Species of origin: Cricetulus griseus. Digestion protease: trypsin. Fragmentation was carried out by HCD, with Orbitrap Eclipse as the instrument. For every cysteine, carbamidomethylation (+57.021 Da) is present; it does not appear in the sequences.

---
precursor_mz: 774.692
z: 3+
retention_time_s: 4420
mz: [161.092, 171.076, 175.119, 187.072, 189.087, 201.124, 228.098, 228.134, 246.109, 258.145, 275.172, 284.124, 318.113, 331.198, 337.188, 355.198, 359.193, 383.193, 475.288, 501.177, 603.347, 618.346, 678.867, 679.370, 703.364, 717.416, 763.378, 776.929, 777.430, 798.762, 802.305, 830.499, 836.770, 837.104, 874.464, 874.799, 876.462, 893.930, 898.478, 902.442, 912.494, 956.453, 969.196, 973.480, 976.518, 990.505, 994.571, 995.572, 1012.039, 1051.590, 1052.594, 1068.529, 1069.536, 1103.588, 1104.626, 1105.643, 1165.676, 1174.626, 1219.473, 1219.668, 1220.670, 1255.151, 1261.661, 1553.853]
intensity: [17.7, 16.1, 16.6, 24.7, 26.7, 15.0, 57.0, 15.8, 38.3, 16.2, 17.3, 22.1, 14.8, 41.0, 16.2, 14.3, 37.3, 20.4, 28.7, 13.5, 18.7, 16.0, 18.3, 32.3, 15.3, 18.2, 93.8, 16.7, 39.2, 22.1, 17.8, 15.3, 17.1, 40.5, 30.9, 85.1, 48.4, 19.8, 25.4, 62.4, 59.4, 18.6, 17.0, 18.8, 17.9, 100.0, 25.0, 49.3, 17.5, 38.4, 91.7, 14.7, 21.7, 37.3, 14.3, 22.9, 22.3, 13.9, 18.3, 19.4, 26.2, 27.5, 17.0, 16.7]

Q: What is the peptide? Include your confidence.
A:
1. GEMSNPGEVCSALNLCQSLQK (very strong, 99%)

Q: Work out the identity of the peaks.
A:
990.505 → y8+
763.378 → y6+
902.442 → y16++
876.462 → y7+
1103.588 → y9+
475.288 → y4+
187.072 → b2+
284.124 → internal PGE
383.193 → internal PGEV
893.930 → y16-NH3++
973.480 → y8-NH3+
603.347 → y5+
1219.473 → b12+
802.305 → b8+
275.172 → y2+
1261.661 → y11+
258.145 → y2-NH3+
318.113 → b3+
1174.626 → y10+
501.177 → b5-H2O+

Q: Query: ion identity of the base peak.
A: That peak, m/z 990.505, is y8+: the last 8 residues (NLCQSLQK), charge 1+.

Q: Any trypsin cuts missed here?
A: None present.

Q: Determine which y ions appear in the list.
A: y2, y4, y5, y6, y7, y8, y9, y10, y11 and y16.